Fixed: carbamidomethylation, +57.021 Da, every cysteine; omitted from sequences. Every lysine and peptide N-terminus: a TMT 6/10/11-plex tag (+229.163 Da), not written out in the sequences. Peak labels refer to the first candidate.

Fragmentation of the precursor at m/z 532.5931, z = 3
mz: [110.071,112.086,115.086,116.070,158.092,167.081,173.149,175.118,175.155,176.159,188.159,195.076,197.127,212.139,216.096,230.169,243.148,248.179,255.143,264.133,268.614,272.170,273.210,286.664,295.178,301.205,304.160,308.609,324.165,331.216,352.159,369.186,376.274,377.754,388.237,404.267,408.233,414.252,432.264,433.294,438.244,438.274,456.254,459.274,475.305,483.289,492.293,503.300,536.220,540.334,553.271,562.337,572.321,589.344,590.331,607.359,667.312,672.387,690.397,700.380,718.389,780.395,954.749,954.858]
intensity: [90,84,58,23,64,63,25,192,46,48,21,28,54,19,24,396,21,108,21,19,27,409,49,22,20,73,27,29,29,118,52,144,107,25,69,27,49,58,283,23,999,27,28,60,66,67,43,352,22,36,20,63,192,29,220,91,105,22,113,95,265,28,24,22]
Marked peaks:
112.086  immonium R-NH3
158.092  y_1-NH3
175.118  y_1
216.096  int(SQ)
230.169  cleaved tag
255.143  y_2-NH3
268.614  y_4++
272.170  y_2
331.216  b_1
404.267  a_2
414.252  b_2-H2O
432.264  b_2
438.244  y_4-H3PO4
475.305  a_3
503.300  b_3
536.220  y_4
553.271  y_5-H3PO4
562.337  a_4
572.321  b_4-H2O
590.331  b_4
667.312  y_6-H3PO4
690.397  a_5
700.380  b_5-H2O
718.389  b_5
780.395  y_7-H3PO4
Hits: {"TTASQLNDPS[Phospho]PR": "99%"}
Elemental formula: C60[13C]4H108N18[15N]O26P
Calculated monoisotopic mass: 1594.7555 Da
Error: +1.2 ppm
Matched intensity: 70%
Cleavages seen: 8 of 11
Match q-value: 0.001
Organism: Chlamydomonas reinhardtii

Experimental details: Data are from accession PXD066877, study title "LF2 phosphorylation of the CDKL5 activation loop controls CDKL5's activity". Origin (species): Chlamydomonas reinhardtii. Protease: trypsin. Fragmentation | HCD.